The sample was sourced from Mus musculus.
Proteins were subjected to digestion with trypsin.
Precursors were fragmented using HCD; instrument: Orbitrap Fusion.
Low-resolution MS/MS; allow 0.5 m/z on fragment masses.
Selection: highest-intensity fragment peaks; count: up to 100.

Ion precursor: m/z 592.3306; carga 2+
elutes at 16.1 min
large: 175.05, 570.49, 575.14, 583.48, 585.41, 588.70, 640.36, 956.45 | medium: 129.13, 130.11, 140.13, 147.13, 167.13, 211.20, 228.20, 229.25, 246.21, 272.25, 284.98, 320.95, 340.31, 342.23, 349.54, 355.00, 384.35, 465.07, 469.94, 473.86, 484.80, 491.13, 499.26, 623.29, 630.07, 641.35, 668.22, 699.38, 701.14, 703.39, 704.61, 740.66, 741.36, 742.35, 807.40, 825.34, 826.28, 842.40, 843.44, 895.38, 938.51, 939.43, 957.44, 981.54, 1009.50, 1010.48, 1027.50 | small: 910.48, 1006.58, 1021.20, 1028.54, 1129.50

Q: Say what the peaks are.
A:
mz,ion
175.05,y1+
246.21,y2+
272.25,y5++
640.36,y6+
741.36,y7+
842.40,y8+
956.45,y9+
228.20,b2+
342.23,b3+
825.34,b8+
938.51,b9+
1009.50,b10+
211.20,b2-NH3+
807.40,b8-H2O+
910.48,a9+
981.54,a10+
469.94,b9++ or y9-H2O++
623.29,b6-H2O+ or y6-NH3+
583.48,p-H2O++
843.44,y8+ 13C
957.44,y9+ 13C
1010.48,b10+ 13C

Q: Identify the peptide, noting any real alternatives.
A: ARNTTPPSLAR, 0.99

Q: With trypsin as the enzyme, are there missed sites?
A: Yes, 1: after R2.

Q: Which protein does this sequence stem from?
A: Zinc finger C2HC domain-containing protein 1A (Zc2hc1a, Q8BJH1), residues 239 to 249.